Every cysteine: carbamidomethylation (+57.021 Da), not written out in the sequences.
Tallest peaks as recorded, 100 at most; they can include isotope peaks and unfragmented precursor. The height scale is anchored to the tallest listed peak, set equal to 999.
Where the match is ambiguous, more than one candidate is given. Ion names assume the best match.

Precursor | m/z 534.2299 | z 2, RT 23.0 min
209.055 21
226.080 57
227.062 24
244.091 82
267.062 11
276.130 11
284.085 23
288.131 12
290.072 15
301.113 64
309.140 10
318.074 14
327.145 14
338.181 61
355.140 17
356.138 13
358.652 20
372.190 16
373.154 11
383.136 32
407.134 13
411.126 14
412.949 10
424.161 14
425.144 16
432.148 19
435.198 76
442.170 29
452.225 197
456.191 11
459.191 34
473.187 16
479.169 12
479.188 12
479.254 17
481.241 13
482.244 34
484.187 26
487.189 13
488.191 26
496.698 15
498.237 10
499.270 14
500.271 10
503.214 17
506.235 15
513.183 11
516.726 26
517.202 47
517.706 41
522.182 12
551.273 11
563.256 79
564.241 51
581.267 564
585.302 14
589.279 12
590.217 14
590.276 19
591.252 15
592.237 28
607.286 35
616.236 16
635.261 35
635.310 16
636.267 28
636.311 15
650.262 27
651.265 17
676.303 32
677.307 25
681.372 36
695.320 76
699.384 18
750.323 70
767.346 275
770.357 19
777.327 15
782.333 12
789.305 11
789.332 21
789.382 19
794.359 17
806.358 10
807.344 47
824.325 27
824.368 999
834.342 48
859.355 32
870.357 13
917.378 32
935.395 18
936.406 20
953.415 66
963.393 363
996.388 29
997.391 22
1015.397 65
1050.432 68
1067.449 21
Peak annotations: y2 338.181, y3 452.225, y4 581.267, y5 767.346, y6 824.368, y7 953.415, b2 244.091, b3 301.113, b4 487.189, b5 616.236, y3-NH3 435.198, y4-H2O 563.256, y4-NH3 564.241, y5-NH3 750.323, y6-H2O 806.358, y6-NH3 807.344, y7-H2O 935.395, b2-H2O 226.080, b3-NH3 284.085, prec 1067.449, y7-H2O isotope 936.406
Top hit: NEGWENYR (very high, 99%)
Precursor mass error: -1.5 ppm; Bond coverage: 6 of 7; Protein: NAD(P)H:FMN oxidoreductase family protein (CCNA_01516, A0A0H3C7J6); Organism: Caulobacter vibrioides; Residues the ladder does not order: Y7-R8

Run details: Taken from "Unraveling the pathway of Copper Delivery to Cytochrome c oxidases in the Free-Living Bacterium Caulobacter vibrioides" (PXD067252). The analysed material came from Caulobacter vibrioides NA1000. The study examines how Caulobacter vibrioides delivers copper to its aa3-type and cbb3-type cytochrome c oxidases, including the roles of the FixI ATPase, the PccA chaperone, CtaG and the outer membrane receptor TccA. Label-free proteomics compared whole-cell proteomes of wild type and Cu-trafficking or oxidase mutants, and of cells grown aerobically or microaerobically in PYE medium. Sample conditions: strain: NA1000; material: whole cells. Protein cleavage by trypsin. Instrument: timsTOF Pro.